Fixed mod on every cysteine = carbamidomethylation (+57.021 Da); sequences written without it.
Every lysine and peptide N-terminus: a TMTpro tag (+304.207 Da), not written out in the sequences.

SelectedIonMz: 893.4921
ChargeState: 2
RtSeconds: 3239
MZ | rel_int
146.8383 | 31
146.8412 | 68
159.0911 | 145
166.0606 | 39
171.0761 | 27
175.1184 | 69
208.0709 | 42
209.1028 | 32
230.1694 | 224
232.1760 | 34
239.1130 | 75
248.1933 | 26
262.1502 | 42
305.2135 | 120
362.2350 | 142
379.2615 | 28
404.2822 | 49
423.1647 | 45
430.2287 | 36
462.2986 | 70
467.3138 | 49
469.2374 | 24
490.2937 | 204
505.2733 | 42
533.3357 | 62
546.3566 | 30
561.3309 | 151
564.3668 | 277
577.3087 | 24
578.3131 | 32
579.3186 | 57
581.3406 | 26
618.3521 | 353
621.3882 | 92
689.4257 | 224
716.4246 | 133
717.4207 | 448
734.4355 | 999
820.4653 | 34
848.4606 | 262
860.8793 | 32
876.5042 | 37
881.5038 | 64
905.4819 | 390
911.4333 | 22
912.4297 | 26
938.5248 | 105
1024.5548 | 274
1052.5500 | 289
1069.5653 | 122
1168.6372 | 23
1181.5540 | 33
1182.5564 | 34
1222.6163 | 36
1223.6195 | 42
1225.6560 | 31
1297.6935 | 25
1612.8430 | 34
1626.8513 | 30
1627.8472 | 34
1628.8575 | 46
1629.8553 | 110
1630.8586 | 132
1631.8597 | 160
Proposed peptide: GQAGVMGFP[+15.9949]GP[+15.9949]K - very likely
PTMs: oxidation on P9 and oxidation on P11 | Formula: C67[13C]14H130N16[15N]4O22S | Calculated monoisotopic mass: 1784.9740 Da | Error: -2.5 ppm | Explained intensity: 71% | Observed mass: 1784.970 Da
Peak assignments:
171.0761 int P[+15.9949]G
305.2135 intact tag
362.2350 b1+
462.2986 a2+
490.2937 b2+
533.3357 a3+
546.3566 y2-H2O+
561.3309 b3+
564.3668 y2+
618.3521 b4+
621.3882 y3+
689.4257 a5+
716.4246 y4-H2O+
717.4207 b5+
734.4355 y4+
820.4653 a6+
848.4606 b6+
881.5038 y5+
905.4819 b7+
938.5248 y6+
1024.5548 a8+
1052.5500 b8+
1069.5653 y7+
1168.6372 y8+
1222.6163 b10+
1223.6195 b10+ M+1
1225.6560 y9+

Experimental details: The biological material was derived from Homo sapiens. Recorded for this sample: strain: IMR-90; material: lung fibroblast culture supernatant (secretome); method: TMT multiplexed, Orbitrap Fusion Lumos; extract: tryptic peptides. Proteins were cut into peptides with trypsin.